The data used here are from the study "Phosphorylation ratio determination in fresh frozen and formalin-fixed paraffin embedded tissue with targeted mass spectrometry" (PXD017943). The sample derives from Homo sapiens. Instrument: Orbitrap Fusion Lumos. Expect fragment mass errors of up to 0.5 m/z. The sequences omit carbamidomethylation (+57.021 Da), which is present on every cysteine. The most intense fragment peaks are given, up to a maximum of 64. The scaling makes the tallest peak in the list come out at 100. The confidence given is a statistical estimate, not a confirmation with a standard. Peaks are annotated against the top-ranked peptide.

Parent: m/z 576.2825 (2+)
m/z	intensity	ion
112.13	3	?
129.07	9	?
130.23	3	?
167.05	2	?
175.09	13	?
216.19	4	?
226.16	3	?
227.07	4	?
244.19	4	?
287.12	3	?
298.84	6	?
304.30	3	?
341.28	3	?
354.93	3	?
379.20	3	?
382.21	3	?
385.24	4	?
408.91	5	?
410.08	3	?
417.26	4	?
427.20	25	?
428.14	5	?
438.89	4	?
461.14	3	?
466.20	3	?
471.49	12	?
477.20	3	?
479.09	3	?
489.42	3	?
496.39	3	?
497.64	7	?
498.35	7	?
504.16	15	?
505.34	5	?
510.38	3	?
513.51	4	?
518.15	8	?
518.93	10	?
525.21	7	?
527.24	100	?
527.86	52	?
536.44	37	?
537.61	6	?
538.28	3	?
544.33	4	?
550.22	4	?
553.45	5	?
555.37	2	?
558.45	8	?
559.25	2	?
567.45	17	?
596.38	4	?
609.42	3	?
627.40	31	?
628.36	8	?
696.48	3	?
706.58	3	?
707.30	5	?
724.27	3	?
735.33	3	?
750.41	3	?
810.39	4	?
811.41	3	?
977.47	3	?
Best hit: unidentified